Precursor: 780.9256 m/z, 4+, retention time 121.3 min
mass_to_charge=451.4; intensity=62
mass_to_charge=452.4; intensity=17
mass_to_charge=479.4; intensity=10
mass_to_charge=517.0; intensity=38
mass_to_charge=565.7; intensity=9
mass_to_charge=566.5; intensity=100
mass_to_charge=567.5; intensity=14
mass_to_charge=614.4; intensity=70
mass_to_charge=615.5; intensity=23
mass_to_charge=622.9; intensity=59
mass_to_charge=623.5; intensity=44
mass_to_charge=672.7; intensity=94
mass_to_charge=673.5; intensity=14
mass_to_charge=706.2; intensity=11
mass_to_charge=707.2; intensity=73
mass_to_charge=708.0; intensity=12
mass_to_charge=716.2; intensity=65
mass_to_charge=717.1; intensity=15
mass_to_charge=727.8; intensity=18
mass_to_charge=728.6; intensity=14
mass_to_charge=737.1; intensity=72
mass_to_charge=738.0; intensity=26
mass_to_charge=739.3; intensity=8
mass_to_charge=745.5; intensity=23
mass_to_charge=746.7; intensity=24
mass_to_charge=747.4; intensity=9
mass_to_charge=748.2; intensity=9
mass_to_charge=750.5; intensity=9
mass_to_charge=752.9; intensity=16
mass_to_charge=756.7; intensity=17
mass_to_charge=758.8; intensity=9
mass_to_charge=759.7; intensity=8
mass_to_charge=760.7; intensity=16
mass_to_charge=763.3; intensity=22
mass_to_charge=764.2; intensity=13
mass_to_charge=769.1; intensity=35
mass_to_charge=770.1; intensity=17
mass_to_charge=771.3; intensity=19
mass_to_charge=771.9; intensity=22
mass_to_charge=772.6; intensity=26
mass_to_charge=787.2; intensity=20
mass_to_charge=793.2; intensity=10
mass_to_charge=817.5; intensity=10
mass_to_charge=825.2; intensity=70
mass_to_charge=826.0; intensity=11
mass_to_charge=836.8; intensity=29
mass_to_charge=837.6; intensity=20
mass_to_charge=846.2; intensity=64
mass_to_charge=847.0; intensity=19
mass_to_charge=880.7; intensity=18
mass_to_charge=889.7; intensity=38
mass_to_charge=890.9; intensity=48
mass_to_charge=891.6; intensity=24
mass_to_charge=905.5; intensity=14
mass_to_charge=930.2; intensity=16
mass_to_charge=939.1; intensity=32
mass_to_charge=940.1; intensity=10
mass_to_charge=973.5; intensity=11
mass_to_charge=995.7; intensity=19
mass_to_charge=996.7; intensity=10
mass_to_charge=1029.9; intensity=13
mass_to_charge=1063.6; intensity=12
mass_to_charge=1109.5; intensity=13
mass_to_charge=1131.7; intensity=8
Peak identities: b12-H2O 2+ 707.2 | y10 2+ 737.1 | y2 614.4 | b14 2+ 825.2 | b12 2+ 716.2 | y12 2+ 846.2 | y1 451.4 | y13 2+ 889.7 | y14 2+ 939.1 | y3 745.5 | y2 iso1 615.5 | y15 2+ 995.7 | y1 iso1 452.4 | y4 905.5 | b18 2+ 1029.9 | y18 2+ 1109.5 | y6 1063.6 | b5 817.5 | b9 1131.7
Shortlist:
1. (tmtpro)-ISALQSAGVIVSMSPAQLGTC(cam)MYK(tmtpro) | very strong
Formula: C124[13C]14H232N30[15N]4O40S3 | Precursor error: +1.7 ppm | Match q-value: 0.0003 | Organism: Rattus norvegicus | Precursor neutral mass: 3119.673 Da | Order not fixed by the main ion series: I1-Q5, A7-V9, M13-S14, P15-L18, G19-T20

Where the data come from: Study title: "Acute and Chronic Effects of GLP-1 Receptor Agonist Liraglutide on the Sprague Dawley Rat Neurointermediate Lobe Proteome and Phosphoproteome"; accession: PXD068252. Sample species: Rattus norvegicus. Trypsin digestion, TMTpro 16-plex labelling, high pH reversed-phase fractionation (20 fractions), optional TiO2/FeNTA phosphopeptide enrichment, nano-LC-MS/MS on Orbitrap Fusion Lumos. Conditions of this sample: material: neurointermediate lobe of pituitary; strain: Sprague Dawley; fraction: 12. The peptides result from digestion with trypsin. Fragmentation was carried out by CID, with Orbitrap Fusion Lumos as the instrument. Fragment tolerance: 0.5 m/z.